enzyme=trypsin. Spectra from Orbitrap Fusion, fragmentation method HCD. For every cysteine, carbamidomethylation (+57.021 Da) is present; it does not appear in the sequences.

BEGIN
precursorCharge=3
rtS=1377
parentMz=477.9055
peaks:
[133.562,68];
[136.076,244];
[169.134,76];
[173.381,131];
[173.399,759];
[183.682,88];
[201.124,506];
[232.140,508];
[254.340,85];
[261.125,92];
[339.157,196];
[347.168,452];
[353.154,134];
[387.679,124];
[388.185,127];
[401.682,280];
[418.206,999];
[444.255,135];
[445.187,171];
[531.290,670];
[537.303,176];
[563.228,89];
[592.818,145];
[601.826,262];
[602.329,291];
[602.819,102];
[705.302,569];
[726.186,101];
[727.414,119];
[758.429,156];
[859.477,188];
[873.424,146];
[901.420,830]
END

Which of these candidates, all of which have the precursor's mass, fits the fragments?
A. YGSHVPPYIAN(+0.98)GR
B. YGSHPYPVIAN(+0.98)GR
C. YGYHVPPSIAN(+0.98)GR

Best fit: B

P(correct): 99%
Labelled peaks: 136.08 [Imm-Y], 232.14 [y2], 261.13 [int(PY)], 347.17 [y3], 353.15 [b6²⁺], 401.68 [b7²⁺], 418.21 [y4], 445.19 [b4], 531.29 [y5], 705.30 [b6], 727.41 [y7], 873.42 [a8], 901.42 [b8]